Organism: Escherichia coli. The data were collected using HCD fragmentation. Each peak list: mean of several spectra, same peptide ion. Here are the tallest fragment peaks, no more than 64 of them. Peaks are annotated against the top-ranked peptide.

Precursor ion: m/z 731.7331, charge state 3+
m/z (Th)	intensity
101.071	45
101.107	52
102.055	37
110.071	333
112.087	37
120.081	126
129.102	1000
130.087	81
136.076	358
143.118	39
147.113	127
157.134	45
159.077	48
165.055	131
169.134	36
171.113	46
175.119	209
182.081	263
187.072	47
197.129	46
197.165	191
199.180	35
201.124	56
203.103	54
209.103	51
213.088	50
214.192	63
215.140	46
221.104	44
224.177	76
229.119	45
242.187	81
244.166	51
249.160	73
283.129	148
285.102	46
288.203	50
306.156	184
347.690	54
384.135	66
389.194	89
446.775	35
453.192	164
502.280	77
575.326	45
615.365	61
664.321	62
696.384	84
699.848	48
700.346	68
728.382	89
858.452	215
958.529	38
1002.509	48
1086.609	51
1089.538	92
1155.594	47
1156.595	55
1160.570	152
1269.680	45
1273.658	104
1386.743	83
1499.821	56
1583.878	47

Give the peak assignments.
  136.076 Imm-Y
  110.071 Imm-H
  182.081 y1
  306.156 PAH internal
  453.192 PAHM(+15.99) internal
  1160.570 y10
  283.129 y2
  1273.658 y11
  1089.538 y9
  1386.743 y12
  242.187 b2
  224.177 b2-H2O
  214.192 a2
  1499.821 y13
  347.690 b6++
  101.107 a1
  1002.509 y8
  197.129 b4-NH3++
  112.087 Imm-R-NH3

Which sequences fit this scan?
KIPAHM(+15.99)IIIASHRPDITTY
Reliability: secure
Not ruled out: -